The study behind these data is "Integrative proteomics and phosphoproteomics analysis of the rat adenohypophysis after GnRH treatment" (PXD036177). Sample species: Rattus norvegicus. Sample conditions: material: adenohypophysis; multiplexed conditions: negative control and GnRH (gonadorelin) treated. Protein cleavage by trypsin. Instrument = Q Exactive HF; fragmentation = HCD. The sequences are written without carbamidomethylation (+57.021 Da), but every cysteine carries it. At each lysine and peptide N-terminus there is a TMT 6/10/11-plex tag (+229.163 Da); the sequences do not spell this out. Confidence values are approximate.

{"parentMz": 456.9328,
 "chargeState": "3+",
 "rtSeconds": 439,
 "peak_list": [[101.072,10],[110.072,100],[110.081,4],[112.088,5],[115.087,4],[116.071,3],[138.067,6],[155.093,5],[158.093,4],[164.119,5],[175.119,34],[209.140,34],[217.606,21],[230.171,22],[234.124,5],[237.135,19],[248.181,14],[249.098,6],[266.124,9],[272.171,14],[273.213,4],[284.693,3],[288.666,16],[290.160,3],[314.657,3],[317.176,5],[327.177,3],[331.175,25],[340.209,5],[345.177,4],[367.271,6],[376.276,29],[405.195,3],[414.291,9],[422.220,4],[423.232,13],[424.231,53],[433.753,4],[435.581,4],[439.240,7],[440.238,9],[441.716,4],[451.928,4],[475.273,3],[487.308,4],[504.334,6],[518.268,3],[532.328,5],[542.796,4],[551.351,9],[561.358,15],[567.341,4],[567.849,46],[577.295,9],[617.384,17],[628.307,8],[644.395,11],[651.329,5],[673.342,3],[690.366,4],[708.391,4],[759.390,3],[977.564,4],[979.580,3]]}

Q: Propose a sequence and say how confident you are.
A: IAHQLHQHR (almost certain)

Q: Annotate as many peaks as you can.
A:
101.072 immonium Q
110.072 immonium H
112.088 immonium R-NH3
158.093 y1-NH3
175.119 y1
230.171 tag ion
340.209 b4++
414.291 b2
440.238 y3
551.351 b3
577.295 y4

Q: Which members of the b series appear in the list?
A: b2, b3 and b4.